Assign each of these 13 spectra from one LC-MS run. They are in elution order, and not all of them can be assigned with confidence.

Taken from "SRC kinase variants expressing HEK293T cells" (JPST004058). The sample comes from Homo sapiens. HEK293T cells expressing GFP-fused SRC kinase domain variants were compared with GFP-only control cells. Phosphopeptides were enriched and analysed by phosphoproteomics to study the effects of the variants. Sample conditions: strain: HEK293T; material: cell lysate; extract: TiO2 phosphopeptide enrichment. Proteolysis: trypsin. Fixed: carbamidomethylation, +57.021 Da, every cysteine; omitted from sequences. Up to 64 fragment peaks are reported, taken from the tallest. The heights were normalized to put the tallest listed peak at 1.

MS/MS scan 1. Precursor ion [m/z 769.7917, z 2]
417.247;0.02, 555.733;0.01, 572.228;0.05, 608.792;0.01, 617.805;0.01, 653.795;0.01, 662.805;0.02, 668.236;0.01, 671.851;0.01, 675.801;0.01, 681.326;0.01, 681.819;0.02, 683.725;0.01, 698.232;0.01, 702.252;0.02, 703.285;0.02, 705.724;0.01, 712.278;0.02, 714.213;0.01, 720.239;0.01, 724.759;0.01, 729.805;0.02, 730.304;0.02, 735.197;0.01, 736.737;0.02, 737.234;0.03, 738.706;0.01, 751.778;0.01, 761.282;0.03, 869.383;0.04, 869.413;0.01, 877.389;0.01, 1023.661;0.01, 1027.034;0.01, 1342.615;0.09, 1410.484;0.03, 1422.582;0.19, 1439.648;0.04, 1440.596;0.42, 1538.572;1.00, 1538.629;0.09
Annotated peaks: 417.247 is y3, 869.383 is y7, 572.228 is b5-H3PO4, 761.282 is parent-NH3 2+, 1538.572 is parent
Peptide call: GRECS[Phospho]PTSS[Phospho]LER (doubtful) / GRECS[Phospho]PTS[Phospho]SLER (doubtful) / GRECS[Phospho]PT[Phospho]SSLER (doubtful)
Same sequence; the site is what is uncertain.
Precursor neutral mass: 1537.569 Da

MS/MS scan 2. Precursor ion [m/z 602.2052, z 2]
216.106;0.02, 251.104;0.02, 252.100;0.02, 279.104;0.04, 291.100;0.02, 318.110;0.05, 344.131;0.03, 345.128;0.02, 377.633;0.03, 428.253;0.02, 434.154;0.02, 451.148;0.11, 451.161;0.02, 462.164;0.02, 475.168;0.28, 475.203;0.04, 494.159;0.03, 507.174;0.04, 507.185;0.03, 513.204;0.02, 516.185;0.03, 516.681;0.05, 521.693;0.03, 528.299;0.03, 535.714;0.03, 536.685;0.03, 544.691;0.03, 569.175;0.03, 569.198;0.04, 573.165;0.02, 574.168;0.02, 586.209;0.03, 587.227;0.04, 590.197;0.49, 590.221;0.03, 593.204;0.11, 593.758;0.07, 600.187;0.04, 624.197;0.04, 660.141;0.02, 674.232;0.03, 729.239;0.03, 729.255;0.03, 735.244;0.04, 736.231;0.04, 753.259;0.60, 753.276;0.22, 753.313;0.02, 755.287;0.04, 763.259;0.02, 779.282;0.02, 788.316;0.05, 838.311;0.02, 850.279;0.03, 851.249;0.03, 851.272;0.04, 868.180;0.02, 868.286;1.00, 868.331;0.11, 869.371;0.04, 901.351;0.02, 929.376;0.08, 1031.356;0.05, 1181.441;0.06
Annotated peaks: 475.168 is y3, 590.197 is y4, 753.259 is y5, 868.286 is y6, 1031.356 is y7, 516.185 is y7 2+, 544.691 is y8 2+, 451.148 is b4, 729.239 is b6, 573.165 is y4-NH3, 735.244 is y5-H2O, 736.231 is y5-NH3, 850.279 is y6-H2O, 851.272 is y6-NH3, 507.174 is y7-H2O 2+, 318.110 is b3-H2O, 593.204 is parent-H2O 2+
Peptide call: DGYDYDGY[Phospho]R (confident)
Precursor neutral mass: 1202.396 Da

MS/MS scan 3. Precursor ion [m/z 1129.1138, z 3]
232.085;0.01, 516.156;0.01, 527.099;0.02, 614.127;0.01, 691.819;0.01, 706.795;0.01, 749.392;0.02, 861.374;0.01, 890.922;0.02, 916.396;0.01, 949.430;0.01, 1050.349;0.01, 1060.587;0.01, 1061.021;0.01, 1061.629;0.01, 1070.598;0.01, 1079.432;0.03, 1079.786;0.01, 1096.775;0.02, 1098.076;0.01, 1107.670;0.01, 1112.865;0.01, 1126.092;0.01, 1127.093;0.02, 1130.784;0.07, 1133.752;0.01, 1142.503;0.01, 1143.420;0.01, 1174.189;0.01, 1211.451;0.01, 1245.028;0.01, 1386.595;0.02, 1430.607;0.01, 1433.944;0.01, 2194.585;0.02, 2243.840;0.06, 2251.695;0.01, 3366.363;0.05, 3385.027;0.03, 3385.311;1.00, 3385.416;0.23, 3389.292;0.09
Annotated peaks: 916.396 is y7, 1142.503 is y9, 890.922 is y15 2+, 1386.595 is y26 2+, 527.099 is b4, 614.127 is b5, 2243.840 is b22, 516.156 is b5-H3PO4, 3385.311 is parent
Peptide call: S[Phospho]DDESPSTSSGSSDADQRDPAAPEPEEQEER (tentative)
Precursor neutral mass: 3384.320 Da

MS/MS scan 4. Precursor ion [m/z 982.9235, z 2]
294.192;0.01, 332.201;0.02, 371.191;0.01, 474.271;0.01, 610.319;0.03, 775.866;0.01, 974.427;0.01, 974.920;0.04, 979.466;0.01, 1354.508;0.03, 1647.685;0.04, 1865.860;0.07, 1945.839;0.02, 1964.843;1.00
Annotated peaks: 979.466 is b9, 974.427 is parent-NH3 2+, 1964.843 is parent
Peptide call: MTSLETKTSDTETEPS[Phospho]K (doubtful) / MTSLETKTSDTET[Phospho]EPSK (doubtful) / MTSLETKTSDT[Phospho]ETEPSK (doubtful)
Same sequence; the site is what is uncertain.
Precursor neutral mass: 1963.832 Da

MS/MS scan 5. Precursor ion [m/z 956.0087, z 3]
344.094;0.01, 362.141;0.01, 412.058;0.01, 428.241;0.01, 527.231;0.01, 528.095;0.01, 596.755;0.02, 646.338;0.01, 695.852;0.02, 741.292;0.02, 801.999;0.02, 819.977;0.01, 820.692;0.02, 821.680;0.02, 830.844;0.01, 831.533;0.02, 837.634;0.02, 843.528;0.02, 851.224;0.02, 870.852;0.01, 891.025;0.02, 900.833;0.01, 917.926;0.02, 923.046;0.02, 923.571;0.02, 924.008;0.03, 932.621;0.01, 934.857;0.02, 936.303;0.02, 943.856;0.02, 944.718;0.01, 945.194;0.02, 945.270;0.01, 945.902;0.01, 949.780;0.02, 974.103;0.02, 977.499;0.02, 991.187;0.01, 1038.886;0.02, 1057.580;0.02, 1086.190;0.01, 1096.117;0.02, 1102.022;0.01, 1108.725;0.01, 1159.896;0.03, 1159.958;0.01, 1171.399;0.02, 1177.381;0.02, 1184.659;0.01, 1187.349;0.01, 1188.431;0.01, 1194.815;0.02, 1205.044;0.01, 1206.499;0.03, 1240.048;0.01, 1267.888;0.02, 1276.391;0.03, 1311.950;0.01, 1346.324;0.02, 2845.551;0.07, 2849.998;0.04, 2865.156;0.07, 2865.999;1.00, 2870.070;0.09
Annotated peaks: nothing assigned
Peptide call: unassigned
Precursor neutral mass: 2865.004 Da

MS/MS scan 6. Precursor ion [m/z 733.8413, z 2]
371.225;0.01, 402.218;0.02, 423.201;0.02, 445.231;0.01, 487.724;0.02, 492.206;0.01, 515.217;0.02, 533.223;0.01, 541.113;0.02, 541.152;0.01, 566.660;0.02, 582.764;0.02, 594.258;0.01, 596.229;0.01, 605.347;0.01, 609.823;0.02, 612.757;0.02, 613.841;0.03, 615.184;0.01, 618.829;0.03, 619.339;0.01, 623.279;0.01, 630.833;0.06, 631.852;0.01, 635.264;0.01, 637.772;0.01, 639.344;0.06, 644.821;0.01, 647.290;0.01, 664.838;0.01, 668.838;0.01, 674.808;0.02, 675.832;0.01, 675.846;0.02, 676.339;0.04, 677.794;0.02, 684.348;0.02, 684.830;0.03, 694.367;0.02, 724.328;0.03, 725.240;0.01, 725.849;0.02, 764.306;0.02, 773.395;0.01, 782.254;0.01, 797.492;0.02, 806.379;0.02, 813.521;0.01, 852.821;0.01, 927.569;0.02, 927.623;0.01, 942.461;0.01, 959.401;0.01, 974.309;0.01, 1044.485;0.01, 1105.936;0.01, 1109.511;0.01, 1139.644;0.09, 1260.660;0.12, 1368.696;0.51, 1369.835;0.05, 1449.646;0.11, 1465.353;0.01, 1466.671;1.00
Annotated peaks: 813.521 is y7, 927.569 is y8, 1139.644 is y10, 782.254 is b6, 371.225 is y3-NH3, 644.821 is y11-H2O 2+, 1109.511 is b10-H3PO4, 1466.671 is parent
Peptide call: CS[Phospho]PDNKPSLQIK (fairly confident)
Precursor neutral mass: 1465.668 Da

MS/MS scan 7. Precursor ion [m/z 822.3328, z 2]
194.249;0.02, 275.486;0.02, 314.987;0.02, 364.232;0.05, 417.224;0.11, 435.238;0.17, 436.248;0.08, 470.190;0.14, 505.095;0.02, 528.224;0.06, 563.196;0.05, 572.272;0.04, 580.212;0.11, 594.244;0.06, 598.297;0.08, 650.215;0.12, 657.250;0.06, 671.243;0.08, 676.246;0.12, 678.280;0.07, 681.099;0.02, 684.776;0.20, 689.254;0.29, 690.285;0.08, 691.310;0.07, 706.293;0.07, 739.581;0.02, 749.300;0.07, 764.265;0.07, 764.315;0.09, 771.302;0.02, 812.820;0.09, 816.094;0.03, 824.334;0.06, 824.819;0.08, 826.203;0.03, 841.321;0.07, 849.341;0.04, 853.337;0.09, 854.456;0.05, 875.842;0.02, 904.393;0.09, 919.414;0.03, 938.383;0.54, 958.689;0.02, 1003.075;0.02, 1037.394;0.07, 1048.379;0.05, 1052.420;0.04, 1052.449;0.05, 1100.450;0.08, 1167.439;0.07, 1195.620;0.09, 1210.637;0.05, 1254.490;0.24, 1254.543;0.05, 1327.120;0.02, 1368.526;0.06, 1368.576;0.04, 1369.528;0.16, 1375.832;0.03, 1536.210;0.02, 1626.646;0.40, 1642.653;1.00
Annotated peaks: 435.238 is y3, 598.297 is y4, 841.321 is y5, 938.383 is y6, 1052.420 is y7, 1167.439 is y8, 1254.490 is y9, 1368.526 is y10, 684.776 is y10 2+, 417.224 is y3-H2O, 676.246 is y10-NH3 2+, 689.254 is b6-NH3, 764.265 is internal PY[Phospho]YYP
Peptide call: FQNSDNPY[Phospho]YYPR (fairly confident) / FQNSDNPYY[Phospho]YPR (doubtful)
Same sequence; the site is what is uncertain.
Precursor neutral mass: 1642.651 Da

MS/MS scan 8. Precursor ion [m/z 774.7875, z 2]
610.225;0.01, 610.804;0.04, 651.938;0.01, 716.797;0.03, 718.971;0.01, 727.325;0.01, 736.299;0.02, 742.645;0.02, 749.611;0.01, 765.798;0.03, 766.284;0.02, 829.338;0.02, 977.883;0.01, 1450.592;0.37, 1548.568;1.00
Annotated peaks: 766.284 is parent-NH3 2+, 1548.568 is parent
Peptide call: RGSFS[Phospho]SENY[Phospho]WR (doubtful) / RGSFSS[Phospho]ENY[Phospho]WR (doubtful) / RGS[Phospho]FSSENY[Phospho]WR (doubtful) / RGS[Phospho]FSS[Phospho]ENYWR (doubtful)
Same sequence; the site is what is uncertain.
Precursor neutral mass: 1547.560 Da

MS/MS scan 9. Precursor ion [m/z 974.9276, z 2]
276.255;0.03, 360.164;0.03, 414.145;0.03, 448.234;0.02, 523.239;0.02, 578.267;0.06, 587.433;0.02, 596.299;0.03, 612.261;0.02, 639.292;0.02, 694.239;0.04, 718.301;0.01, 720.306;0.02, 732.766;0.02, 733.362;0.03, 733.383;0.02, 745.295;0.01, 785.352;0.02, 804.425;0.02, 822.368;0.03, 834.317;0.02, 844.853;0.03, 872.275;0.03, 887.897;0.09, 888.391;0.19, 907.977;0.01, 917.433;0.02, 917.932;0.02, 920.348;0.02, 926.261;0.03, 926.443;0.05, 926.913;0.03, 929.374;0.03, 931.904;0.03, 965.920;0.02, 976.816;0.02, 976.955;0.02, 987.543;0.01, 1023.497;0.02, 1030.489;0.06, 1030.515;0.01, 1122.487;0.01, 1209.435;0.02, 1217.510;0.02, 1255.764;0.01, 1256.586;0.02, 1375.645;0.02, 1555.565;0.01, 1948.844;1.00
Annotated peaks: 448.234 is y3, 733.362 is y6, 1030.489 is y9, 887.897 is y16 2+, 694.239 is b7, 965.920 is parent-H2O 2+, 1948.844 is parent
Peptide call: SSPPASS[Phospho]PQPEAPTSSWR (leaning) / SSPPAS[Phospho]SPQPEAPTSSWR (doubtful)
Same sequence; the site is what is uncertain.
Precursor neutral mass: 1947.841 Da

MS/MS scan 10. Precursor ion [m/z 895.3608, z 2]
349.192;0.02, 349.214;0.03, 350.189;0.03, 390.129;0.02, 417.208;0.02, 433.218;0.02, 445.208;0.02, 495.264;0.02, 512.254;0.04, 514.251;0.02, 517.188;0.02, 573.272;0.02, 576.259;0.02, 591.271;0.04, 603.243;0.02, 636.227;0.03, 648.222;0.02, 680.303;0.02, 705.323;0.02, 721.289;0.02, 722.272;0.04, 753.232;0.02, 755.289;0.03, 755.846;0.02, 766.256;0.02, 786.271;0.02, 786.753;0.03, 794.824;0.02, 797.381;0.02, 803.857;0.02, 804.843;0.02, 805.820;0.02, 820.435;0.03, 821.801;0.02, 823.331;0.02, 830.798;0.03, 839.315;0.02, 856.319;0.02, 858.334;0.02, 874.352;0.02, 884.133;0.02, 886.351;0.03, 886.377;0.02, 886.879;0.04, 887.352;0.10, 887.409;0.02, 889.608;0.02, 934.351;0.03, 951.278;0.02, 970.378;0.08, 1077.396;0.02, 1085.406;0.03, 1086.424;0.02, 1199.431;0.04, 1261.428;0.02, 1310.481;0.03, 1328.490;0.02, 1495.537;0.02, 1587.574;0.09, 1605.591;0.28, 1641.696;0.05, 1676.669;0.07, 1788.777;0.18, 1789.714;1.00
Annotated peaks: 349.192 is y3, 512.254 is y4, 755.289 is y5, 856.319 is y6, 970.378 is y7, 1085.406 is y8, 1199.431 is y9, 1328.490 is y10, 1605.591 is y12, 591.271 is b5, 705.323 is b6, 839.315 is y6-NH3, 1310.481 is y10-H2O, 1587.574 is y12-H2O, 445.208 is b4-NH3, 573.272 is b5-H2O, 1261.428 is b10-NH3, 1495.537 is b12-NH3, 886.351 is parent-H2O 2+, 1789.714 is parent
Peptide call: LAYNENDNTY[Phospho]YAMK (fairly confident)
Precursor neutral mass: 1788.707 Da

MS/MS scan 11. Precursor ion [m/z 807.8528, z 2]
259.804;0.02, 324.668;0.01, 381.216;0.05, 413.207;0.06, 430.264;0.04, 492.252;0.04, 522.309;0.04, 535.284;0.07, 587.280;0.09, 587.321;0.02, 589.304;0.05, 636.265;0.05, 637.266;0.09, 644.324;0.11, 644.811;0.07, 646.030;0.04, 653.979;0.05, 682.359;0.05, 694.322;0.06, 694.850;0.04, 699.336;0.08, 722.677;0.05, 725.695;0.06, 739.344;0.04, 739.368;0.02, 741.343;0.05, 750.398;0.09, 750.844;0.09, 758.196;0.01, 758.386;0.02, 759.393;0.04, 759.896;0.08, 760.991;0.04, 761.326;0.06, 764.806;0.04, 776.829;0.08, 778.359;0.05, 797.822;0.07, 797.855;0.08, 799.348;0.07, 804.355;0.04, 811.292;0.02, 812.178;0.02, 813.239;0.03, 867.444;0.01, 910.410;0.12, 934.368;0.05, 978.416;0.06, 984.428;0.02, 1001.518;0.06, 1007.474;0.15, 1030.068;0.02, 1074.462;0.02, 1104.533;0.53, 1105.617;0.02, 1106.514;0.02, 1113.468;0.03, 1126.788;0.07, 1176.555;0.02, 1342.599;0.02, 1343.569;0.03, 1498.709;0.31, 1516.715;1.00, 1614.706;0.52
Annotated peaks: 522.309 is y4, 739.344 is y6, 910.410 is y8, 1007.474 is y9, 1104.533 is y10, 636.265 is y11 2+, 587.280 is y11-H3PO4 2+, 413.207 is b4-H3PO4, 778.359 is b8-H3PO4, 1342.599 is b13-H3PO4, 799.348 is parent-NH3 2+, 1614.706 is parent
Peptide call: ETLS[Phospho]PPGNGCAIYR (confident)
Precursor neutral mass: 1613.691 Da

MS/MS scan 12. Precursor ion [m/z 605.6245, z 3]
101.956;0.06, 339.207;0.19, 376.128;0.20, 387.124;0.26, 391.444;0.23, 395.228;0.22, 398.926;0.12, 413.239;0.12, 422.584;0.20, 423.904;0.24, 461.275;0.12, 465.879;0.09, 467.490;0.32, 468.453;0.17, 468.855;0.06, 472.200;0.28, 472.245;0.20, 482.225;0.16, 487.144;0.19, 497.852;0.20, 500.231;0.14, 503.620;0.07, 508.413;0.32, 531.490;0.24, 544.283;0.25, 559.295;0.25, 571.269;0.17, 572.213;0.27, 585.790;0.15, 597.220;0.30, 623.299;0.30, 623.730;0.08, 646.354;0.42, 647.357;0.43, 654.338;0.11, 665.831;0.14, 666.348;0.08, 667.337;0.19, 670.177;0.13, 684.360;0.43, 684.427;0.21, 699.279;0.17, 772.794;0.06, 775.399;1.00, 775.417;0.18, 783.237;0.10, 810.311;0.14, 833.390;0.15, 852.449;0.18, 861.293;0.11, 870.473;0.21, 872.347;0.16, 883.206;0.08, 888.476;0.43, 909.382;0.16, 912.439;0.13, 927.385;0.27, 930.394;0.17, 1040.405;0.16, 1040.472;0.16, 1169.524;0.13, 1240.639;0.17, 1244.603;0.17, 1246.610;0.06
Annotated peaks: 461.275 is y5, 646.354 is y7, 775.399 is y8, 888.476 is y9, 1244.603 is y11, 472.200 is b5, 571.269 is b6, 684.360 is b7, 927.385 is b8, 1040.472 is b9, 1169.524 is b10, 870.473 is y9-H2O, 666.348 is b7-H2O, 909.382 is b8-H2O
Peptide call: VEAGDVIY[Phospho]IEANSGAVK (fairly confident)
Precursor neutral mass: 1813.852 Da

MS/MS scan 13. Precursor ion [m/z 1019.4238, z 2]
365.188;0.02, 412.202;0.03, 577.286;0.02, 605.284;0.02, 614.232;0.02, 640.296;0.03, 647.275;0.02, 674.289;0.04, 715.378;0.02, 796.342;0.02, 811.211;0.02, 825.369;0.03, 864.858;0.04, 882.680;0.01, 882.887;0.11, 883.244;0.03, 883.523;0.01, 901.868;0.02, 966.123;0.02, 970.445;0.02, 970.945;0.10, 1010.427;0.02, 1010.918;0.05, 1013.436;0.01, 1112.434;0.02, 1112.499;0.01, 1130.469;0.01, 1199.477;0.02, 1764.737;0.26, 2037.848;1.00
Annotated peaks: 1112.434 is y10, 1199.477 is y11, 1764.737 is y16, 882.887 is y16 2+, 1013.436 is b9, 674.289 is b6-H2O, 970.445 is parent-H3PO4 2+, 1010.427 is parent-H2O 2+, 1010.918 is parent-NH3 2+, 2037.848 is parent
Peptide call: WSPAYSFSSDSPLDSS[Phospho]PK (doubtful) / WSPAYSFSSDS[Phospho]PLDSSPK (doubtful) / WSPAYSFSSDSPLDS[Phospho]SPK (doubtful)
Same sequence; the site is what is uncertain.
Precursor neutral mass: 2036.833 Da